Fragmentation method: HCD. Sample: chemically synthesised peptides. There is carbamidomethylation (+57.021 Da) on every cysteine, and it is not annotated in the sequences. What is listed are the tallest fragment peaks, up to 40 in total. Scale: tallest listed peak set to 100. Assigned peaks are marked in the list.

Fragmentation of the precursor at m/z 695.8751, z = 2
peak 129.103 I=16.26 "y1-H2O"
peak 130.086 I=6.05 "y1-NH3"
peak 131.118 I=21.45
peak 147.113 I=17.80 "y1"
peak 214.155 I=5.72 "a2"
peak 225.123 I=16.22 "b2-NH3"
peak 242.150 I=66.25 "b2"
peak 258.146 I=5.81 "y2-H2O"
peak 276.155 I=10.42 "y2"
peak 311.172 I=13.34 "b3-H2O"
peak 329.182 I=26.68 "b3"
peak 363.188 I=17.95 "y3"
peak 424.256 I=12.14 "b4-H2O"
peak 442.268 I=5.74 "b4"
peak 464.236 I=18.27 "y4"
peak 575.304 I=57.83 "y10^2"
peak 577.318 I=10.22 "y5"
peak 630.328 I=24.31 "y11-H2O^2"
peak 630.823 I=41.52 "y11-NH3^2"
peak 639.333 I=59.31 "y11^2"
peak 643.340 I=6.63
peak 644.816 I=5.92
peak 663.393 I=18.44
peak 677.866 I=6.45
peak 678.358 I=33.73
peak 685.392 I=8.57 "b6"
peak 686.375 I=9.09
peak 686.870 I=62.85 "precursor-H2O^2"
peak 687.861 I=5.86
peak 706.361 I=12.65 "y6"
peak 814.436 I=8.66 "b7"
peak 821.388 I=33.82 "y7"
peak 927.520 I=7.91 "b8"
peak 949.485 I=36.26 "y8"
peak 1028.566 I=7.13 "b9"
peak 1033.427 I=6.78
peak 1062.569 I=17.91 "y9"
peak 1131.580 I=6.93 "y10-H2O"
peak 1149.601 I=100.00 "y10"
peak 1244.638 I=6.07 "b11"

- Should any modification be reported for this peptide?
  The answer is no.

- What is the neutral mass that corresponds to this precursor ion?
  1389.736 Da, the result of (m/z minus 1.00728) times 2.

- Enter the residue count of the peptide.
  It has 12 residues.

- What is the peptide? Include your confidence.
  IQSLKDEITSEK - very strong, 99%

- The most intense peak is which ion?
  That's y10 at m/z 1149.601, in other words the last 10 residues (SLKDEITSEK), charge 1+.

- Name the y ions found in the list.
  y1, y2, y3, y4, y5, y6, y7, y8, y9, y10 and y11.